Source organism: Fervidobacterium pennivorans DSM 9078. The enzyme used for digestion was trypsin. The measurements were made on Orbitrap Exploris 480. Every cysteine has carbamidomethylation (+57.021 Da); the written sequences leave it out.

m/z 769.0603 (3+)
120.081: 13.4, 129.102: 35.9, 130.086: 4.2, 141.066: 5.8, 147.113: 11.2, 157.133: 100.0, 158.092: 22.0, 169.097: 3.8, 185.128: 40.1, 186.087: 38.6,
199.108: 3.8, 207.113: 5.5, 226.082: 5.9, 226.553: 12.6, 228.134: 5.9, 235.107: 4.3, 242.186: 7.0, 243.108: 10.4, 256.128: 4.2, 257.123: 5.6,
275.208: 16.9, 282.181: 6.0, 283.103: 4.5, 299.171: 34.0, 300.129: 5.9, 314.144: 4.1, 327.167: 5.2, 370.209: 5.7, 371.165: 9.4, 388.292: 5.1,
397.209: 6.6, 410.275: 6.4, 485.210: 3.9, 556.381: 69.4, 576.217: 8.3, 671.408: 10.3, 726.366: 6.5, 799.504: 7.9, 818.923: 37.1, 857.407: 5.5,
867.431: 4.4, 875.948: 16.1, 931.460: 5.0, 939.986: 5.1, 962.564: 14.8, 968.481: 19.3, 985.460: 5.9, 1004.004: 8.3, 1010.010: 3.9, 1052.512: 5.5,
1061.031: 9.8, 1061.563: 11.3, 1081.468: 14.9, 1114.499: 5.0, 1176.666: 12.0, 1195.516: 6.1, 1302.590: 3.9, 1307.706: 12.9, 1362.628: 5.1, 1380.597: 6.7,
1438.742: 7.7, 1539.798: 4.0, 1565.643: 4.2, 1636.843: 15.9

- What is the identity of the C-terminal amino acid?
  K = lysine.

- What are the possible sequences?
  1. AINAGQNPTMMDVYKDPALKK	99%

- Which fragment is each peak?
  157.13	a2
556.38	y5
185.13	b2
186.09	int(NA)
818.92	y14^2
129.10	y1-18
299.17	b3
158.09	int(NA-28)
968.48	y17^2
275.21	y2
875.95	y15^2
1636.84	y14
962.56	y8
1307.71	y11
1176.67	y10
147.11	y1
243.11	int(QN)
671.41	y6
1061.03	y19^2
371.17	int(NAGQ)
1004.00	y18^2
576.22	int(PTMMD)
799.50	y7
1438.74	y12
242.19	int(LK)
397.21	int(DPAL)
410.28	int(PALK)
282.18	int(PAL)
228.13	int(IN)
300.13	int(GQN)
370.21	b4
257.12	int(AGQ)
1052.51	y19-17^2
388.29	y3
931.46	y16-17^2
867.43	b9
130.09	y1-17
1539.80	y13
169.10	int(PA)
199.11	int(PT)